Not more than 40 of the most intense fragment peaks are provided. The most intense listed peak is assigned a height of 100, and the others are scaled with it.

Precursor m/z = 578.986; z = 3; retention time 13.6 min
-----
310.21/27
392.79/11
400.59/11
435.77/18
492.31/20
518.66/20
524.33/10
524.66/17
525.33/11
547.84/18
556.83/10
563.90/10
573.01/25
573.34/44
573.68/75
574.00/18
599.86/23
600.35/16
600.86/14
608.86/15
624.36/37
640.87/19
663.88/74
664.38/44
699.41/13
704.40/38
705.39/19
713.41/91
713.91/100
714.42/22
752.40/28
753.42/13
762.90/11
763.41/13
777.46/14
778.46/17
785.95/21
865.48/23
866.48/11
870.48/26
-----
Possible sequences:
* RLKQQSELQSQVKY, 99%
Monoisotopic mass: 1733.9424 Da; Matched intensity: 46%; Protein: Isoform 2 of Nebulette (NEBL, O76041-2); Position in protein: 73-86; Order taken from the database: R1-E7
Annotation: 713.41 = b(12)++, 663.88 = b(11)++, 573.34 = p-H2O+++, 704.40 = b(12)-H2O++, 624.36 = y(5), 752.40 = y(6), 310.21 = y(2), 870.48 = b(7), 865.48 = y(7), 599.86 = b(10)++, 492.31 = b(8)++, 435.77 = b(7)++, 777.46 = b(13)++, 753.42 = y(6) 13C, 866.48 = y(7) 13C

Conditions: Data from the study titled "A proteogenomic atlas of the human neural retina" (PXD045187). Sample origin: Homo sapiens. Peptides were produced with chymotrypsin as the protease. Measurements were performed with timsTOF Pro 2 as the instrument. Expect fragment mass errors of up to 0.5 m/z.